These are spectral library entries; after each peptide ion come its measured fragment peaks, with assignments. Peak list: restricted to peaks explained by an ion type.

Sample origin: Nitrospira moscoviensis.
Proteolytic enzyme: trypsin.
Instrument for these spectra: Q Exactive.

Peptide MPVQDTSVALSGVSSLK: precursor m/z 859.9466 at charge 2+
129.101 61.9 = y1-H2O+
130.085 27.3 = y1-NH3+
147.111 45.9 = y1+
169.132 50.4 = int. PV-CO
197.127 39.3 = int. PV
201.104 41.5 = a2+
228.132 28.0 = int. VQ
229.099 63.0 = b2+
325.186 41.3 = int. PVQ
328.166 100.0 = b3+
347.227 20.9 = y3+
434.261 32.3 = y4+
440.212 26.7 = int. PVQD
456.226 16.2 = b4+
571.253 17.7 = b5+
677.383 37.6 = y7+
696.374 20.9 = y14++
790.455 16.1 = y8+
960.560 18.1 = y10+
1047.594 31.4 = y11+
1148.650 28.0 = y12+
1263.673 32.4 = y13+
1374.686 22.3 = y14-NH3+
1391.744 62.0 = y14+
Chance of being right: 0.99

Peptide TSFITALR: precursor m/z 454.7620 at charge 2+
74.060 27.4 = a1+
86.097 40.1 = imm(L/I)
112.087 2.3 = imm(R-NH3)
120.080 100.0 = imm(F)
157.133 1.5 = int. AL-CO
158.092 4.4 = y1-NH3+
161.091 44.1 = a2+
171.076 6.7 = b2-H2O+
173.091 2.9 = int. TA
175.118 27.1 = y1+
185.128 1.3 = int. AL
189.086 24.7 = b2+
207.112 11.5 = int. SF-CO
215.138 1.4 = int. IT
233.164 20.8 = int. FI-CO
235.107 4.6 = int. SF
261.158 4.1 = int. FI
268.164 2.1 = int. ITA-H2O
271.175 7.5 = y2-NH3+
286.175 3.5 = int. ITA
288.201 3.3 = y2+
318.144 16.9 = b3-H2O+
336.153 3.4 = b3+
342.212 3.4 = y3-NH3+
359.239 8.5 = y3+
362.205 1.7 = int. FIT
443.258 3.6 = y4-NH3+
460.285 60.5 = y4+
555.357 2.0 = y5-H2O+
556.343 2.0 = y5-NH3+
573.369 41.0 = y5+
720.437 28.8 = y6+
807.466 5.3 = y7+
Chance of being right: 0.99